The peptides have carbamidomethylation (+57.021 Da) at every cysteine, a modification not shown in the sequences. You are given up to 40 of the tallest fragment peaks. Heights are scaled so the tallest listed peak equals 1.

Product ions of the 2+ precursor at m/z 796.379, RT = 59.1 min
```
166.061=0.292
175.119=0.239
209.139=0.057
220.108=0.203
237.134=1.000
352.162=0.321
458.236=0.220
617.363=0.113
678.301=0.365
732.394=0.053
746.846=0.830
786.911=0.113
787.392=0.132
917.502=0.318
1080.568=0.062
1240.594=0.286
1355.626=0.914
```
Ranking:
* VHDCYGKDVITER (0.99)
Modified residues: only the fixed ones
Monoisotopic mass: 1590.7460 Da
Taxon: Pseudomonas putida
Measured neutral mass: 1590.743 Da
Stretches of unproven order: G6-K7, V9-E12
Annotation:
- y1+, 175.119
- a2+, 209.139
- b2+, 237.134
- b3+, 352.162
- y5+, 617.363
- y6+, 732.394
- y12++, 746.846
- y8+, 917.502
- y9+, 1080.568
- y10+, 1240.594
- y11+, 1355.626

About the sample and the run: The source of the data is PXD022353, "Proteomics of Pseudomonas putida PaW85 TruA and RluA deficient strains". The sample was prepared from Pseudomonas putida KT2440. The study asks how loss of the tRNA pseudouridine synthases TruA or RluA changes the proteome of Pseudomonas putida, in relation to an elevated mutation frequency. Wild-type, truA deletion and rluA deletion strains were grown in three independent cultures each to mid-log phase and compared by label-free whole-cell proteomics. Sample details: strain: PaW85 (KT2440 isogenic); material: whole cells; genotype: rluA deletion; medium: M9 glucose + casamino acids; time: mid-log phase. The enzyme used for digestion was trypsin. Analysis was carried out on LTQ Orbitrap XL.